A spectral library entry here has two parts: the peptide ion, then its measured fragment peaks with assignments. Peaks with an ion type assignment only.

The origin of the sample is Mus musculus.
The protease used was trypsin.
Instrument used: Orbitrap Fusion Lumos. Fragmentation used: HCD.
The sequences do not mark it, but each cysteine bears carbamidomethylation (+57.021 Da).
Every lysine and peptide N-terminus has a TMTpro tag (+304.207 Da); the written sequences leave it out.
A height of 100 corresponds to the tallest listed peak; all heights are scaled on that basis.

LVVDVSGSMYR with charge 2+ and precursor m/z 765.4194
136.076 (I=48) "imm(Y)", 158.092 (I=7) "y1-17", 175.119 (I=34) "y1", 305.215 (I=25) "intact tag", 321.156 (I=11) "y2-17", 390.303 (I=17) "a1",
418.299 (I=46) "b1", 517.367 (I=21) "b2", 616.436 (I=12) "b3", 700.309 (I=8) "y6", 731.463 (I=39) "b4", 799.377 (I=100) "y7",
830.535 (I=9) "b5", 914.403 (I=13) "y8", 1013.472 (I=21) "y9", 1112.541 (I=34) "y10"
Confidence in the match: almost certain, 99%

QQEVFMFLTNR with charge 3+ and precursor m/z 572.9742
101.071 (I=6) "imm(Q)", 102.055 (I=11) "imm(E)", 104.053 (I=8) "imm(M)", 120.081 (I=67) "imm(F)", 175.119 (I=14) "y1", 251.122 (I=18) "FM-28 internal",
258.109 (I=7) "QE internal", 272.136 (I=8) "y2-17", 279.117 (I=12) "FM internal", 289.162 (I=5) "y2", 305.215 (I=17) "intact tag", 373.183 (I=7) "y3-17",
390.210 (I=26) "y3", 433.273 (I=51) "b1", 486.267 (I=4) "y4-17", 503.294 (I=32) "y4", 561.333 (I=45) "b2", 650.363 (I=70) "y5",
662.380 (I=11) "a3", 673.348 (I=4) "b3-17", 690.375 (I=100) "b3", 761.449 (I=7) "a4", 781.404 (I=50) "y6", 789.444 (I=50) "b4",
928.472 (I=72) "y7", 936.513 (I=22) "b5", 1027.542 (I=12) "y8", 1067.555 (I=5) "b6"
Confidence in the match: almost certain, 99%

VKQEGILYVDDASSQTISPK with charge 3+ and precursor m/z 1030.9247
274.690 (I=3) "y2^2", 305.214 (I=10) "intact tag", 376.288 (I=4) "a1", 404.283 (I=11) "b1", 418.797 (I=4) "b2^2", 451.320 (I=30) "y1",
482.825 (I=5) "b3^2", 547.341 (I=8) "b4^2", 548.373 (I=100) "y2", 575.858 (I=22) "b5^2", 617.394 (I=5) "y3-18", 632.400 (I=42) "b6^2",
635.405 (I=57) "y3", 688.942 (I=53) "b7^2", 748.489 (I=16) "y4", 770.474 (I=29) "b8^2", 820.008 (I=9) "b9^2", 836.585 (I=5) "b2",
849.536 (I=12) "y5", 877.521 (I=8) "b10^2", 878.023 (I=10) "b10^2 isotope", 935.035 (I=21) "b11^2", 960.573 (I=3) "y6-17", 964.645 (I=4) "b3",
970.555 (I=5) "b12^2", 971.053 (I=9) "b12^2 isotope", 977.596 (I=2) "y6", 1005.065 (I=3) "b13-18^2", 1005.566 (I=5) "b13-18^2 isotope", 1014.073 (I=4) "b13^2",
1048.582 (I=3) "b14-18^2", 1057.593 (I=2) "b14^2", 1064.627 (I=4) "y7", 1093.687 (I=6) "b4", 1121.614 (I=2) "b15^2", 1151.656 (I=4) "y8",
1163.633 (I=4) "b16-17^2", 1235.791 (I=2) "a6", 1263.793 (I=8) "b6", 1376.880 (I=6) "b7", 1539.940 (I=2) "b8"
Confidence in the match: almost certain, 99%